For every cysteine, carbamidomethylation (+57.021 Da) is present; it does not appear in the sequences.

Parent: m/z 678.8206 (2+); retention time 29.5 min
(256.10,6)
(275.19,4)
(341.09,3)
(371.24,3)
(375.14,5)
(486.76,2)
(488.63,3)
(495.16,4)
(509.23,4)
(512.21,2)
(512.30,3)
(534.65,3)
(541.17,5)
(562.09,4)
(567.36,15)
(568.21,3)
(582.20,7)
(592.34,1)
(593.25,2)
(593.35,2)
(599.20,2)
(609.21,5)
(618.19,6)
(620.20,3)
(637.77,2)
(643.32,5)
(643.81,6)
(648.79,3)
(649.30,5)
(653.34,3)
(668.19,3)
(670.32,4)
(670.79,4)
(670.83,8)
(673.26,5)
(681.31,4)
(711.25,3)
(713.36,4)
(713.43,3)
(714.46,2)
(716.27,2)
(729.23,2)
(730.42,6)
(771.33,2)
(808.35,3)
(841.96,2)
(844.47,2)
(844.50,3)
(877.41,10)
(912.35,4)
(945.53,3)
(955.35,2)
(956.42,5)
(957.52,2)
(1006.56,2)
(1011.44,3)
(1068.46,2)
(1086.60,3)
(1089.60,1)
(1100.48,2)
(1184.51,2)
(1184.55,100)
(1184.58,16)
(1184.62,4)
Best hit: ATPY(+79.97)NYPVPVR
Match confidence: confident
Mods: phosphorylation on Y4; Protein's organism: Homo sapiens
Annotation: 1184.55 -> y9 | 567.36 -> y5 | 730.42 -> y6 | 609.21 -> b5-H2O | 495.16 -> b4-H2O | 341.09 -> internal PY(+79.97) | 371.24 -> y3 | 844.47 -> y7

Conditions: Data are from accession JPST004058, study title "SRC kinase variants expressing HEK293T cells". Sample species: Homo sapiens. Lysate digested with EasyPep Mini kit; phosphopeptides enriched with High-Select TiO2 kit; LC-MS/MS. Conditions of this sample: strain: HEK293T; material: cell lysate; extract: TiO2 phosphopeptide enrichment. The digest was prepared with trypsin.